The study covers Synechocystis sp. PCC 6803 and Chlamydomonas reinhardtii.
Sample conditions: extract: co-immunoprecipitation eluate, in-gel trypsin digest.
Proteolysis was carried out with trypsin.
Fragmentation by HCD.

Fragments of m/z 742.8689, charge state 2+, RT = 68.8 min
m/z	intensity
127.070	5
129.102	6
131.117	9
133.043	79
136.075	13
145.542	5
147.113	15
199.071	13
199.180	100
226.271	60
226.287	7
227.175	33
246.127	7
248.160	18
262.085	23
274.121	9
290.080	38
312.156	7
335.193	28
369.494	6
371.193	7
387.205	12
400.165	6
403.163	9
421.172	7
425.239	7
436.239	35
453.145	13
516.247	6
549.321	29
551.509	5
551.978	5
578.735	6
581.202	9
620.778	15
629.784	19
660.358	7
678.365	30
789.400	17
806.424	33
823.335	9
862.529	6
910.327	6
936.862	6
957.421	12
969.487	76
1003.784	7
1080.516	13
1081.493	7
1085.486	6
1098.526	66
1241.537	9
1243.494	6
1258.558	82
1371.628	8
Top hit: LLC[Carbamidomethyl]EYQELTSTK
Posterior probability: 0.99
Calculated mass: 1483.7228 Da; Bond coverage: 10 of 11; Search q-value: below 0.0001; Order taken from the database: none
Peak labels: 147.113 = y1, 248.160 = y2, 335.193 = y3, 436.239 = y4, 549.321 = y5, 678.365 = y6, 806.424 = y7, 969.487 = y8, 1098.526 = y9, 1258.558 = y10, 629.784 = y10^2+, 227.175 = b2, 387.205 = b3, 516.247 = b4, 129.102 = y1-H2O, 660.358 = y6-H2O, 789.400 = y7-NH3, 1080.516 = y9-H2O, 1081.493 = y9-NH3, 1241.537 = y10-NH3, 620.778 = y10-H2O^2+, 199.180 = a2, 246.127 = internal LC[Carbamidomethyl]-CO, 262.085 = internal C[Carbamidomethyl]E-CO, 274.121 = internal LC[Carbamidomethyl], 290.080 = internal C[Carbamidomethyl]E, 371.193 = internal QEL, 403.163 = internal LC[Carbamidomethyl]E, 421.172 = internal EYQ, 453.145 = internal C[Carbamidomethyl]EY, 581.202 = internal C[Carbamidomethyl]EYQ, 133.043 = immonium C(cam), 136.075 = immonium Y